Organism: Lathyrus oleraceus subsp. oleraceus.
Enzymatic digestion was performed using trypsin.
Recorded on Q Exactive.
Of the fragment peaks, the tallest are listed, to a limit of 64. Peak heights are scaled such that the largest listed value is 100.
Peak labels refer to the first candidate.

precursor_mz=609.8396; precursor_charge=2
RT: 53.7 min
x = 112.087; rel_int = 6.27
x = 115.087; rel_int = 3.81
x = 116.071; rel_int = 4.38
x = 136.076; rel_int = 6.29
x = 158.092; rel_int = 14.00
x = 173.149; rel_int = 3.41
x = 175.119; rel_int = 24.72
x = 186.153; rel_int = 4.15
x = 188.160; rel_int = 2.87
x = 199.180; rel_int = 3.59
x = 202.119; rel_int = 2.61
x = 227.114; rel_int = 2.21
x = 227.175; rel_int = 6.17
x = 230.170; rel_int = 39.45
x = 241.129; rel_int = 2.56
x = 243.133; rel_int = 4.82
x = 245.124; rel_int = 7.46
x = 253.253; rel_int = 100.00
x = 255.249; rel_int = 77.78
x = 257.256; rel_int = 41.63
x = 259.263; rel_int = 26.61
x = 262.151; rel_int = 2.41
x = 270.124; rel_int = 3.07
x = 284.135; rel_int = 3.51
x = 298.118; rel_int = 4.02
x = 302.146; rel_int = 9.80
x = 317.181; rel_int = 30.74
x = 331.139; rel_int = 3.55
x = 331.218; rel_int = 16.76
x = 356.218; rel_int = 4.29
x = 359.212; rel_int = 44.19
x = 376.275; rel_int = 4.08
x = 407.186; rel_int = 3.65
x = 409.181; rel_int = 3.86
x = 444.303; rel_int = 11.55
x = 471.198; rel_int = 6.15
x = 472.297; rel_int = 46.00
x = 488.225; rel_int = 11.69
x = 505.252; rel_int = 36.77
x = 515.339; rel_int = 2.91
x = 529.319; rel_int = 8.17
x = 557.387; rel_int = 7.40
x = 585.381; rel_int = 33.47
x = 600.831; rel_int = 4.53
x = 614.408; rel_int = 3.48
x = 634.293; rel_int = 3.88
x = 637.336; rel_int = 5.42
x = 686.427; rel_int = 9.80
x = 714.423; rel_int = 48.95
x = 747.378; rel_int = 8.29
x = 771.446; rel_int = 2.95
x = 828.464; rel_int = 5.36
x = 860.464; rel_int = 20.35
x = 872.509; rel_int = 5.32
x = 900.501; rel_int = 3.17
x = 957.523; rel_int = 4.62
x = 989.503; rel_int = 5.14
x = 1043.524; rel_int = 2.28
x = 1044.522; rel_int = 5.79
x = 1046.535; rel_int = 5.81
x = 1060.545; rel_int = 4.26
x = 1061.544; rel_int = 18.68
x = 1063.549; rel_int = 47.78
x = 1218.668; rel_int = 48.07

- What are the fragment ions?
  175.119	y1
262.151	y2
505.252	y4
634.293	y5
747.378	y6
860.464	y7
359.212	b1
472.297	b2
585.381	b3
714.423	b4
900.501	b5
957.523	b6
158.092	y1-17
245.124	y2-17
302.146	y3-17
488.225	y4-17
331.218	a1
444.303	a2
557.387	a3
686.427	a4
872.509	a5
600.831	prec-18^2
1218.668	prec
331.139	internal WGS
356.218	internal LLE
112.087	immonium R-17
230.170	tag ion

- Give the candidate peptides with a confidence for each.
  [TMT6plex]-ELLEWGSR 0.99

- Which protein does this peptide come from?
  Pyruvate decarboxylase 2 (PDC2, P51851, Pisum sativum), residues 386 to 393; number of other genes with the same peptide: 6.

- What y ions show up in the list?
  y1, y2, y4, y5, y6 and y7.